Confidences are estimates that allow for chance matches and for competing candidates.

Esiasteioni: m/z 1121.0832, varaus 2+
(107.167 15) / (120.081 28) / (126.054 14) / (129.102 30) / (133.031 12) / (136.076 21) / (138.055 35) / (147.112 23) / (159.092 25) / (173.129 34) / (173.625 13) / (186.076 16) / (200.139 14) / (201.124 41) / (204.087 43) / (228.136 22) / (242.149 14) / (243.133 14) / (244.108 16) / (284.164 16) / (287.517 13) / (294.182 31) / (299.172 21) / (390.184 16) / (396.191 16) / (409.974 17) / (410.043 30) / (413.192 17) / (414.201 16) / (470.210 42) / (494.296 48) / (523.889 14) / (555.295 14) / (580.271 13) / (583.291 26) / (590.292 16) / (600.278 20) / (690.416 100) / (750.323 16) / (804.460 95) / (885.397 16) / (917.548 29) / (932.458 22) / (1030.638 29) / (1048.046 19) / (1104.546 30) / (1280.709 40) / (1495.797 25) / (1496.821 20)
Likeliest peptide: SISSGWQNTSYLINPVSLFK - 99%
PTMs: none; Calculated mass: 2240.1477 Da; Bond coverage: 10 of 19; Measured neutral mass: 2240.152 Da; Stretches of unproven order: S1-I2, S3-Q7, N8-T9, S10-Y11, P15-V16, S17-L18
Peak identities: Imm-F (120.081); y1-H2O (129.102); Imm-Y (136.076); y1 (147.112); Imm-W (159.092); a2 (173.129); int IN-CO (200.139); b2 (201.124); int IN (228.136); int GW (244.108); y2 (294.182); b5-H2O (414.201); y4 (494.296); b6-H2O (600.278); y6 (690.416); y7 (804.460); y8 (917.548); y9 (1030.638); y11 (1280.709); y13 (1495.797)

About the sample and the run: Sample from Dreissena rostriformis bugensis. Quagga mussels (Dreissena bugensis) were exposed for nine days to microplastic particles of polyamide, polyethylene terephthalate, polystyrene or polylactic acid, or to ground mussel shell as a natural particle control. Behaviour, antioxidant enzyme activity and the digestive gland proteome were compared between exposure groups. Sample details: material: digestive gland. Proteolysis was carried out with trypsin. Instrument of acquisition: Q Exactive HF-X.